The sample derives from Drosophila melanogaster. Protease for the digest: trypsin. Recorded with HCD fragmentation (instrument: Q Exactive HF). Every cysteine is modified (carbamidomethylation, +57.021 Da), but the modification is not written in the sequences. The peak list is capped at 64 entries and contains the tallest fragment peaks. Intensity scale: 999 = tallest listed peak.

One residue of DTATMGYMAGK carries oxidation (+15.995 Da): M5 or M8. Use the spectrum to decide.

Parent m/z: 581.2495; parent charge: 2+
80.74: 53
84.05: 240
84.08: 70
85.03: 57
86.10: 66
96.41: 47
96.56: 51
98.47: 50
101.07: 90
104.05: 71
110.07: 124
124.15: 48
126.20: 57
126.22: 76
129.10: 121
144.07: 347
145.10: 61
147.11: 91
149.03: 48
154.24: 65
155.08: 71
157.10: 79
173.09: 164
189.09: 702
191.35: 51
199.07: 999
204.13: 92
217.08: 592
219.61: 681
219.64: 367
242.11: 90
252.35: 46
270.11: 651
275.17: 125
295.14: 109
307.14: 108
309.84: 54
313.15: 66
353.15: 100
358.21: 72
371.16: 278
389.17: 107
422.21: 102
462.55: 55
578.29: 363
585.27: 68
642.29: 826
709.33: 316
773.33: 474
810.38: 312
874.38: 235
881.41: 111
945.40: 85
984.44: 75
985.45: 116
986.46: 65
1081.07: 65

Site = M8; peptide = DTATMGYM[Oxidation]AGK. Putting the modification on M8 matches y4 at 422.21, y5 at 585.27 and y6 at 642.29; putting it on M5 does not.

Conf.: 99%
Labelled peaks: 147.11 [y1]; 204.13 [y2]; 275.17 [y3]; 422.21 [y4]; 585.27 [y5]; 642.29 [y6]; 773.33 [y7]; 874.38 [y8]; 217.08 [b2]; 389.17 [b4]; 129.10 [y1-H2O]; 358.21 [y4-CH4SO]; 578.29 [y6-CH4SO]; 709.33 [y7-CH4SO]; 810.38 [y8-CH4SO]; 199.07 [b2-H2O]; 270.11 [b3-H2O]; 371.16 [b4-H2O]; 189.09 [a2]; 145.10 [int. TA-CO]; 155.08 [int. TA-H2O]; 173.09 [int. TA]; 84.08 [immonium K-NH3]; 104.05 [immonium M]